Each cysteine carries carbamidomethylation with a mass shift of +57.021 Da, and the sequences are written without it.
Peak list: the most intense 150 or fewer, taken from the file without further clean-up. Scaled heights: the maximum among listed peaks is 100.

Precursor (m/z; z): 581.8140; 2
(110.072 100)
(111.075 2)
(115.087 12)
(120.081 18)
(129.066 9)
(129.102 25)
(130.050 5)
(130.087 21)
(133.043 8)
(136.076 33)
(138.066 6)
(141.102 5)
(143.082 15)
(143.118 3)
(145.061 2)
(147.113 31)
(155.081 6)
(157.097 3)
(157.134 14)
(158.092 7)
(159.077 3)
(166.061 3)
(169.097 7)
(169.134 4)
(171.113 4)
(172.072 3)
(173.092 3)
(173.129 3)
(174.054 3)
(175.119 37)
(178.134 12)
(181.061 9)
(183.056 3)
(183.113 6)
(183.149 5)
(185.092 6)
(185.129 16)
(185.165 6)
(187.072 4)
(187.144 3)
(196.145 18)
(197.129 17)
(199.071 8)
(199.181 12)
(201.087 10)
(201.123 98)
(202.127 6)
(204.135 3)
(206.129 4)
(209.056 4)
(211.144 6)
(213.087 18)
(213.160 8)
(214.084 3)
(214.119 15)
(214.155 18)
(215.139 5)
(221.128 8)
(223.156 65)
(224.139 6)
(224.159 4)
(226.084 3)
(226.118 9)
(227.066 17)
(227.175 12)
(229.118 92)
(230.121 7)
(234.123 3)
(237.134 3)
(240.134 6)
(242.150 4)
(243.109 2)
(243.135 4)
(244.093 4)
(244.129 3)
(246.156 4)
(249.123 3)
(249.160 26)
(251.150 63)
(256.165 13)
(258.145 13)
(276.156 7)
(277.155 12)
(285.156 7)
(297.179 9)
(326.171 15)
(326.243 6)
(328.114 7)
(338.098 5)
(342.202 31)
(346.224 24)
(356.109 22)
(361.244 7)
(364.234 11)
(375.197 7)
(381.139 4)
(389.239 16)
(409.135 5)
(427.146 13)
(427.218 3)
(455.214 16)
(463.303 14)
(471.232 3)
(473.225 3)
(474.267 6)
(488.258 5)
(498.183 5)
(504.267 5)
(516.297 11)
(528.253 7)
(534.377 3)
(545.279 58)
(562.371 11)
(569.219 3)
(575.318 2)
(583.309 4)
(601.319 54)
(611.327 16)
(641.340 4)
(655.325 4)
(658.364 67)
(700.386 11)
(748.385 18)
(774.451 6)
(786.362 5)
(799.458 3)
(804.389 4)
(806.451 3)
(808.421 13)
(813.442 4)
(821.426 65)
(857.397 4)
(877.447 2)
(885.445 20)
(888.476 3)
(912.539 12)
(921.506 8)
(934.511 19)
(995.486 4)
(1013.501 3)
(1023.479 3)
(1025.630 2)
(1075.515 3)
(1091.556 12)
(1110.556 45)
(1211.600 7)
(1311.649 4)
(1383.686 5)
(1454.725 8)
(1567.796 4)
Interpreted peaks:
mz,ion
175.119,y1
246.156,y2
488.258,y4
545.279,y5
658.364,y6
821.426,y7
934.511,y8
229.118,b2
342.202,b3
158.092,y1-NH3
471.232,y4-NH3
528.253,y5-NH3
641.340,y6-NH3
201.123,a2
285.156,int IGN
136.076,imm. Y
202.127,a2 13C
230.121,b2 13C
Peptide call: DLLYIGNQAR
Conf.: 0.99
Monoisotopic mass: 1161.6142 Da; Mass error: -0.7 ppm; Intensity explained: 29%; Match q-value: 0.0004; Neutral mass: 1161.613 Da; Residues whose order the peaks leave open: D1-L2, N7-Q8

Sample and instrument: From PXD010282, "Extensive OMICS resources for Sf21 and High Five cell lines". The study covers Spodoptera frugiperda and Trichoplusia ni. The proteins were cleaved with trypsin. Charge deconvolution was applied to those fragments whose charge was readable.